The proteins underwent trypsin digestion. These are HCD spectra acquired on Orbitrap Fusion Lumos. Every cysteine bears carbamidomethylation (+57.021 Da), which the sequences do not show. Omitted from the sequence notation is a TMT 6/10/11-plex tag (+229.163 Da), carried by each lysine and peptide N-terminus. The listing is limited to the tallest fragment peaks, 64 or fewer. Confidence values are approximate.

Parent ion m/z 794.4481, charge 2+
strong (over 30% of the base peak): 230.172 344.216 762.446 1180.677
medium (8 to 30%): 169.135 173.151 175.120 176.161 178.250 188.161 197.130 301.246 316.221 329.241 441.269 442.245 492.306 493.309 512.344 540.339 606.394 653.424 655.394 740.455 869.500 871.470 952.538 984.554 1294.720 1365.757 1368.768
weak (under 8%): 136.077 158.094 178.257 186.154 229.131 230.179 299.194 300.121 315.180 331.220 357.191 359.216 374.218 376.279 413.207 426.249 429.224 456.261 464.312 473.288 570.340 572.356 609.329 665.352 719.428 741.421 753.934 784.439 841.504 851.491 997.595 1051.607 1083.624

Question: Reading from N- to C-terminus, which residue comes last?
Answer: It is arginine (R).

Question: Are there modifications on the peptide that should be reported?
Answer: Yes: oxidation on M7.

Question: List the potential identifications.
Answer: NPVLSEM(+15.99)VVGAAR (almost certain)

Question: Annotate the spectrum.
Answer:
ion	m/z
y1-NH3	158.094
y1	175.120
y2-NH3	229.131
tag ion	230.172
a1	316.221
b1	344.216
y4-NH3	357.191
y4	374.218
b2	441.269
y5-NH3	456.261
y5	473.288
a3	512.344
b3	540.339
y6	572.356
b4	653.424
y7-CH4SO	655.394
b5	740.455
prec-CH4SO^2	762.446
y8-CH4SO	784.439
a6	841.504
b6-H2O	851.491
b6	869.500
y9-CH4SO	871.470
b7-CH4SO	952.538
y10-CH4SO	984.554
b8-CH4SO	1051.607
y11-CH4SO	1083.624
y12-CH4SO	1180.677

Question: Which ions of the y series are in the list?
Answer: y1, y4, y5 and y6.